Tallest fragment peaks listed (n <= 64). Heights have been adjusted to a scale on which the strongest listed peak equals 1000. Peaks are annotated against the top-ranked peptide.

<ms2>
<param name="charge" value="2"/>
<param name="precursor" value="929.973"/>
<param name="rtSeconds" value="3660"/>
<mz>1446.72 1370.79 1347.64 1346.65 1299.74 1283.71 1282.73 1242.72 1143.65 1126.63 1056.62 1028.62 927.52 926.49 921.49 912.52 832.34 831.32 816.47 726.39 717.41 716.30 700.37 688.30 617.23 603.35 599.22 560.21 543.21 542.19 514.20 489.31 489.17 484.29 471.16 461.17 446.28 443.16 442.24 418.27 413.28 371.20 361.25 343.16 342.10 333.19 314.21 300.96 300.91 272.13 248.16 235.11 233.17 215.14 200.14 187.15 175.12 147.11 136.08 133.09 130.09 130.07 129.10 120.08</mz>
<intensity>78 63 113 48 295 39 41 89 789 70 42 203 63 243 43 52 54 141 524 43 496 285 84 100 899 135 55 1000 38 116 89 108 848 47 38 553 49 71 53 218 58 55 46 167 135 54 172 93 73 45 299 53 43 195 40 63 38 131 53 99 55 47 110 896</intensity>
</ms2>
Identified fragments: y1 147.11, y2 248.16, y3 361.25, y4 418.27, y5 489.31, y6 603.35, y8 816.47, y10 1028.62, y11 1143.65, y12 1242.72, y13 1299.74, y14 1370.79, b3 342.10, b4 489.17, b5 560.21, b6 617.23, b7 716.30, b8 831.32, y1-H2O 129.10, y1-NH3 130.09, y7-NH3 700.37, y11-NH3 1126.63, b4-H2O 471.16, b5-H2O 542.19, b6-H2O 599.22, a4 461.17, a7 688.30, int. IT-CO 187.15, int. IT 215.14, int. GVD 272.13, int. AGVD 343.16, int. GVDV 371.20, immonium F 120.08
Sequence: [Gln->pyro-Glu]-QDDFAGVDVLVNNAGITK
Assignment confidence: near certain
Calculated monoisotopic mass: 1857.9109 Da | Explained intensity: 78% | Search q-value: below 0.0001 | Precursor neutral mass: 1857.931 Da

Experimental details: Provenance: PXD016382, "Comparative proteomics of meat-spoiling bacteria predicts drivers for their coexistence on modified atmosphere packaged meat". Conditions of this sample: material: bacterial cells; medium: meat simulation medium; time: exponential growth phase. Protein cleavage by trypsin. Fragmentation by HCD; spectra measured on Q Exactive HF-X.